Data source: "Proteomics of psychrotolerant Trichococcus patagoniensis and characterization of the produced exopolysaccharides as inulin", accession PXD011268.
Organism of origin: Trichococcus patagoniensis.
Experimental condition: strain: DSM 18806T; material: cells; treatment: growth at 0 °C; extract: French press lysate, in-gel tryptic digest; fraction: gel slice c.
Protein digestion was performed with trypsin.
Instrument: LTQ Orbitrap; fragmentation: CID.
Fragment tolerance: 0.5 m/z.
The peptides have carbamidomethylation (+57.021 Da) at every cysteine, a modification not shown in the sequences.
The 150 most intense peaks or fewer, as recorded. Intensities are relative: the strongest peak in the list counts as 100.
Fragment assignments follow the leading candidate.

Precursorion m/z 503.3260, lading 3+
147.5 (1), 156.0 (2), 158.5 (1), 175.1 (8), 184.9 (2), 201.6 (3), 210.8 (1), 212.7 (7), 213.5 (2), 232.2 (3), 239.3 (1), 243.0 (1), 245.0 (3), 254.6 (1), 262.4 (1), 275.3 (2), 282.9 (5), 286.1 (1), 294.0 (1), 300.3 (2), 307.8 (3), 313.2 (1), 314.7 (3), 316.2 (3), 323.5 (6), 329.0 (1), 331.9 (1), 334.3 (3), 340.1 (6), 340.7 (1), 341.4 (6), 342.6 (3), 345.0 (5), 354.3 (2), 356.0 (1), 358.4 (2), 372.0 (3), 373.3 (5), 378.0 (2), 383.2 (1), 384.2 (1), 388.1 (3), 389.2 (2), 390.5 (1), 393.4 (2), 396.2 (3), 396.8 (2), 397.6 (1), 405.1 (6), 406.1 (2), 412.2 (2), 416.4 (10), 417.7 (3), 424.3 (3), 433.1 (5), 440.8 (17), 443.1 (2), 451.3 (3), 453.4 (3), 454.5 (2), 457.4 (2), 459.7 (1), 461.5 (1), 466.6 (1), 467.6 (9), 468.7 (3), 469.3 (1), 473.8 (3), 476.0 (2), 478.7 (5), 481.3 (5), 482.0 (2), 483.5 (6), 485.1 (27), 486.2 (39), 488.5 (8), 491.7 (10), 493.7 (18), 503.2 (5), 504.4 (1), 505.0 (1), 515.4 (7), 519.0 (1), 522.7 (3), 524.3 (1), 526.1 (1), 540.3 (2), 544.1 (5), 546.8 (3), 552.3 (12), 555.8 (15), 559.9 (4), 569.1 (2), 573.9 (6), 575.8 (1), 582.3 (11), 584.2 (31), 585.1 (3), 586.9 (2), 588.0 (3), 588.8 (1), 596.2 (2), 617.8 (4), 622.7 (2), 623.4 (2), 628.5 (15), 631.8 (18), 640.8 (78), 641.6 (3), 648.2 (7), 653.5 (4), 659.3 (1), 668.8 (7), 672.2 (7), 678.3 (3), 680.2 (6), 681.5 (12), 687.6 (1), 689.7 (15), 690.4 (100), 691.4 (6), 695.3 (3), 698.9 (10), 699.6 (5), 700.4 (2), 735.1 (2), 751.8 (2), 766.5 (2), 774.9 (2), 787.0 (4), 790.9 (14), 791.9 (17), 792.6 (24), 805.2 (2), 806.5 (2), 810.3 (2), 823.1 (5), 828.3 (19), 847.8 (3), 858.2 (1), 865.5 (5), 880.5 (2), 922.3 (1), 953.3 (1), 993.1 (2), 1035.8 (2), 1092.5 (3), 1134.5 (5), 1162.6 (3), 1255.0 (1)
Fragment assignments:
416.4 → y4
440.8 → b9++
515.4 → y5
552.3 → b6
555.8 → y11++
582.3 → b12++
584.2 → y12++
628.5 → y6
631.8 → b13++ or y13-H2O++
640.8 → y13++
681.5 → b14++ or y14-H2O++
690.4 → y14++
699.6 → y7
700.4 → y7 isotope
828.3 → y8
Assignment: KVIGPGKEAIVAVVK (confidence 0.99)
PTMs: none; Molecular formula: C70H126N18O18; Monoisotopic mass: 1506.9497 Da; Error: +4.3 ppm; Bonds covered: 11 of 14; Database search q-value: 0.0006; Measured neutral mass: 1506.956 Da; Order taken from the database: P5-G6, V13-K15